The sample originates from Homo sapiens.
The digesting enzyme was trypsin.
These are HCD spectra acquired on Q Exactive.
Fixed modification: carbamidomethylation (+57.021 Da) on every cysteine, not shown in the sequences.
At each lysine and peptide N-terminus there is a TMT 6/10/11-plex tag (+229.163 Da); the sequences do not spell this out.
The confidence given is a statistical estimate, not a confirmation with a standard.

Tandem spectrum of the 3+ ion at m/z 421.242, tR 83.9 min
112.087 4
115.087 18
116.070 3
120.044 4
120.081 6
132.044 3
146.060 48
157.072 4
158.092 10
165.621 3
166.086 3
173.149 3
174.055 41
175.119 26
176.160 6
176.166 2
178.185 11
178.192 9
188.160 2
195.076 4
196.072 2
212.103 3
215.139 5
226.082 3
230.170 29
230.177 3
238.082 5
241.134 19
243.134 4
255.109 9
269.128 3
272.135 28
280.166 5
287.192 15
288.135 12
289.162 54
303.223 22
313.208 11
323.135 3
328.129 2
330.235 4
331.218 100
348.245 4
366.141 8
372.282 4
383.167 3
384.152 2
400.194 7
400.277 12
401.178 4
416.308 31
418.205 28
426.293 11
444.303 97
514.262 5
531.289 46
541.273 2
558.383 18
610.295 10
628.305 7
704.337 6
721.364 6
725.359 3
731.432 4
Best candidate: TIPW[+3.9949]LENR
Match confidence: probable
Chemical formula: C54[13C]4H93N14[15N]O16 | Matched intensity: 62% | Neutral mass: 1260.704 Da | Order not fixed by the main ion series: none
Annotated peaks:
y(1): 175.119
y(2): 289.162
y(3): 418.205
y(4): 531.289
y(5): 721.364
b(1): 331.218
b(2): 444.303
b(4): 731.432
y(1)-NH3: 158.092
y(2)-NH3: 272.135
y(3)-H2O: 400.194
y(3)-NH3: 401.178
y(4)-NH3: 514.262
y(5)-NH3: 704.337
b(2)-H2O: 426.293
a(1): 303.223
a(2): 416.308
int(LE-CO): 215.139
int(LE): 243.134
int(PW[+3.9949]): 288.135
R-NH3 immonium: 112.087
intact tag: 230.170